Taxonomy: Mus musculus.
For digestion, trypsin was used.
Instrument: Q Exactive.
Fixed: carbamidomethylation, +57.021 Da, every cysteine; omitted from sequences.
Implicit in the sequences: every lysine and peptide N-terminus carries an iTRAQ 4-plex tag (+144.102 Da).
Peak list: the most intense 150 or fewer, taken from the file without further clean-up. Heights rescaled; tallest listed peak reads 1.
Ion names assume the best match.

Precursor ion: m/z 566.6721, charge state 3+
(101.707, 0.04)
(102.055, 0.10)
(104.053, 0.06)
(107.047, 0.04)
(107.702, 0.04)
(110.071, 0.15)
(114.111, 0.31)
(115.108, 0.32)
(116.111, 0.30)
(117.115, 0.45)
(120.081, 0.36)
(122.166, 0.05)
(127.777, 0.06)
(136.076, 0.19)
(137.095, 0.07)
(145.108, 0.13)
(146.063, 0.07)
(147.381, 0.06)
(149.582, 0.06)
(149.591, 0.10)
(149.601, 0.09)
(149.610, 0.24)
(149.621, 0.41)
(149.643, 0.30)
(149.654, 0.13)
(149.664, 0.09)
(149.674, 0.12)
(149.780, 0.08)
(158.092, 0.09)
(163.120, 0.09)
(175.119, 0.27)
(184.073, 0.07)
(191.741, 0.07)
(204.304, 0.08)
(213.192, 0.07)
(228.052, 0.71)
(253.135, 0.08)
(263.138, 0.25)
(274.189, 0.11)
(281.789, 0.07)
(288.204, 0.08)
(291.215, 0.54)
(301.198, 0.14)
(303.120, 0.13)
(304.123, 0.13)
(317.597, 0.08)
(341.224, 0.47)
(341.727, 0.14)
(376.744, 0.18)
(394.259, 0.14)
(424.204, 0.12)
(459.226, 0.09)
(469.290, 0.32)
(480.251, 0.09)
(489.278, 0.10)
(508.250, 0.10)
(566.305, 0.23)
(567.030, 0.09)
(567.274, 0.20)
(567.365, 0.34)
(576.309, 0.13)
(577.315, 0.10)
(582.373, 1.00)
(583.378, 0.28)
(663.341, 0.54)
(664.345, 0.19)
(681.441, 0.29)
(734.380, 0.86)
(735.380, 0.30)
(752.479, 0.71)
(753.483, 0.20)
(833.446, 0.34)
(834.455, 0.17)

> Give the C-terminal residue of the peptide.
R = arginine.

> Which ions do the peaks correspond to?
reporter (114.111), reporter (115.108), reporter (116.111), reporter (117.115), cleaved tag (145.108), y1-NH3 (158.092), y1 (175.119), y2 (274.189), b2 (301.198), b4 (469.290), y4 (489.278), y5 (576.309), y5 M+1 (577.315), b5 (582.373), b5 M+1 (583.378), y6 (663.341), y6 M+1 (664.345), b6 (681.441), y7 (734.380), y7 M+1 (735.380), b7 (752.479), b7 M+1 (753.483), y8 (833.446), y8 M+1 (834.455)

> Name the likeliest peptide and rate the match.
GVPALVALVASSQSVR
Probability: 0.99

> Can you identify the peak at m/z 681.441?
Identity of m/z 681.441: b6 - the first 6 residues (GVPALV), charge 1+.

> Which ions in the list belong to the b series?
b2, b4, b5, b6 and b7.

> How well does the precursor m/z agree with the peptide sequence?
m/z calculated: 566.6725. Resulting error: -0.8 ppm.

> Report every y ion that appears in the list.
y1, y2, y4, y5, y6, y7 and y8.